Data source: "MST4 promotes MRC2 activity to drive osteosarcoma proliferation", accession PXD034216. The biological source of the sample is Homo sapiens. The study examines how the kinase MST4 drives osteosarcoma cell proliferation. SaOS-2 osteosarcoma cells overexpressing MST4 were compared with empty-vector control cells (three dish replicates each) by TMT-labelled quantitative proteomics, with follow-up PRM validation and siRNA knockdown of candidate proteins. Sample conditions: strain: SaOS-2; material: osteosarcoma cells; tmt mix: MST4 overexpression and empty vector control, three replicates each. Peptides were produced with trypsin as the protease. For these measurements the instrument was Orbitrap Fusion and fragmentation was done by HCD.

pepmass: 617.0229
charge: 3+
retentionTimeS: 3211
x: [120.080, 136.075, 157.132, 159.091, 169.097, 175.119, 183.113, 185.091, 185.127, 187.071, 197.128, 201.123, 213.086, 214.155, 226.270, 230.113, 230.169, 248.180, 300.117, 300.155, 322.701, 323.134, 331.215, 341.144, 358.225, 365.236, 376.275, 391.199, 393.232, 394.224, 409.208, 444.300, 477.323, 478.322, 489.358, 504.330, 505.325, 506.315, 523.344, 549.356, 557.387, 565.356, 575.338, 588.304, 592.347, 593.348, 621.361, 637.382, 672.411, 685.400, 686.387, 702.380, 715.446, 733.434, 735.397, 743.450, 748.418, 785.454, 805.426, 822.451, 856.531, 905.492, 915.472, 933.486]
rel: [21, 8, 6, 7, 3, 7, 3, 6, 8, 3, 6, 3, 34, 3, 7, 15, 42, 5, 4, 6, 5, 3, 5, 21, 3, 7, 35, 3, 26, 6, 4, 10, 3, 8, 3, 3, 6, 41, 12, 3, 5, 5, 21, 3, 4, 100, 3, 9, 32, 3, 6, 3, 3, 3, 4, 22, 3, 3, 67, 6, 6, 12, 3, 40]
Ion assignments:
m/z 120.08: imm F
m/z 230.17: intact tag
m/z 300.16: internal IDA
m/z 331.22: b1
m/z 376.28: y1
m/z 444.30: b2
m/z 506.32: y2-NH3
m/z 523.34: y2
m/z 557.39: b3
m/z 637.38: y3
m/z 672.41: b4
m/z 743.45: b5
m/z 748.42: y4-NH3
m/z 856.53: b6
Best hit: [TMT6plex]-TLIDALNNQNFK[TMT6plex] [0.99]
Modified residues: a TMT 6/10/11-plex tag on the N-terminus and a TMT 6/10/11-plex tag on K12 | Elemental formula: C77[13C]8H139N19[15N]2O24 | Calculated mass: 1848.0511 Da | Intensity explained: 33% | Backbone bonds with an ion: 9 of 11 | Protein: DNA annealing helicase and endonuclease ZRANB3 (ZRANB3, Q5FWF4) | Location: 141-152 | Precursor neutral mass: 1848.047 Da